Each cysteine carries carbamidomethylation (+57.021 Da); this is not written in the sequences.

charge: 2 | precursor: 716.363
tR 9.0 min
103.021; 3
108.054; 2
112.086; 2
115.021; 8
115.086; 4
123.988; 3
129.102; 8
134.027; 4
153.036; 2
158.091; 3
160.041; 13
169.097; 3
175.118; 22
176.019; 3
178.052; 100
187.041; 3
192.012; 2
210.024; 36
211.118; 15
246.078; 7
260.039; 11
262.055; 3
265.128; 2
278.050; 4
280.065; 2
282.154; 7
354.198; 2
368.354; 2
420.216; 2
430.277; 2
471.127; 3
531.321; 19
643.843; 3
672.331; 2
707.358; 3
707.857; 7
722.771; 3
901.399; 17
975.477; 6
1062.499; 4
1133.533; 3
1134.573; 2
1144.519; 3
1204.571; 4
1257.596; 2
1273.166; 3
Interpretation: ARAASGGSQDTAAIR
How sure: firm, 99%
Mods: none
Formula: C56H98N22O22
Intensity explained: 34%
Protein's organism: Streptomyces coelicolor
Neutral mass: 1430.711 Da
Interpreted peaks:
immonium R-NH3: 112.09
y1-NH3: 158.09
y1: 175.12
b2-NH3: 211.12
b3-NH3: 282.15
y4: 430.28
y5: 531.32
y14-NH3²⁺: 672.33
p-H2O²⁺: 707.36
p-NH3²⁺: 707.86
b10: 901.40
y10: 975.48
y11: 1062.50
y12: 1133.53
b13: 1144.52
y13: 1204.57
b14: 1257.60

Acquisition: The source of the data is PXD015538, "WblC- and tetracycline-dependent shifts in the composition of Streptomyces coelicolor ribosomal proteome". The sample comes from Streptomyces coelicolor A3(2). The sample: strain: A3(2); material: 70S ribosome fraction; genotype: wblC deletion mutant; treatment: tetracycline; dose: 0.25 µg/ml; time: 2 h. The proteins were cleaved with trypsin. The peptide ions were fragmented by HCD; the mass spectrometer was Q Exactive.